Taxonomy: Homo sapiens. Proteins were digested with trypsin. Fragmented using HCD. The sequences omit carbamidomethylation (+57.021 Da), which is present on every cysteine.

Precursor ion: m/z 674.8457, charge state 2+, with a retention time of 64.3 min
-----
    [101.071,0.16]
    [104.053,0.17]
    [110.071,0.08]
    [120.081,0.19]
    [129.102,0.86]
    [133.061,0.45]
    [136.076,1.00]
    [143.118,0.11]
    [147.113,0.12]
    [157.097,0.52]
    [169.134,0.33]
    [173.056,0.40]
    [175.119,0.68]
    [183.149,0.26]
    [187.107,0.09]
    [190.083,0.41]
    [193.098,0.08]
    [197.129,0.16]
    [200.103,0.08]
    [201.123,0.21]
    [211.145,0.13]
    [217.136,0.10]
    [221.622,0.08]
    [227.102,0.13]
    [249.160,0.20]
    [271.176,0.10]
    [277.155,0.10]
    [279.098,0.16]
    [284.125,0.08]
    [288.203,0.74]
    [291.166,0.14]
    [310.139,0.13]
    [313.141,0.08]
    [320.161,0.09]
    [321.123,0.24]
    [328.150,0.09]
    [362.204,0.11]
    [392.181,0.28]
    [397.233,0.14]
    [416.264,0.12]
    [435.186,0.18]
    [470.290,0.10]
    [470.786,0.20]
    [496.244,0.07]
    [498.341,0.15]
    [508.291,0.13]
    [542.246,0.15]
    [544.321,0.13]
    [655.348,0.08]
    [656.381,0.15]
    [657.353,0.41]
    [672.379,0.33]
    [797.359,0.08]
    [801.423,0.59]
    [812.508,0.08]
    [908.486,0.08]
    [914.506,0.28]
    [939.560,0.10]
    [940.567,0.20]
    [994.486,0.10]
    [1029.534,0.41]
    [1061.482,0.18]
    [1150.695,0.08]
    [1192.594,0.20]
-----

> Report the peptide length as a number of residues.
Number of residues: 10.

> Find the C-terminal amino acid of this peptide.
The residue is arginine (R).

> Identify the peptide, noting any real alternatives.
1) [Carbamyl]-LYDIEQQQIR (confident, 99%)

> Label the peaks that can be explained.
m/z 101.07: imm. Q
m/z 129.10: a1
m/z 136.08: imm. Y
m/z 157.10: b1
m/z 175.12: y1
m/z 271.18: y2-17
m/z 279.10: internal YD
m/z 288.20: y2
m/z 320.16: b2
m/z 392.18: internal YDI
m/z 416.26: y3
m/z 435.19: b3
m/z 544.32: y4
m/z 655.35: y5-17
m/z 672.38: y5
m/z 801.42: y6
m/z 914.51: y7
m/z 1029.53: y8
m/z 1061.48: b8
m/z 1192.59: y9

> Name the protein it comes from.
Lambda-crystallin homolog (CRYL1, Q9Y2S2), residues 34 to 43.

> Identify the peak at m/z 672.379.
The peak at m/z 672.379 is y5: the last 5 residues (QQQIR), charge 1+.

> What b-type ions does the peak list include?
b1, b2, b3 and b8.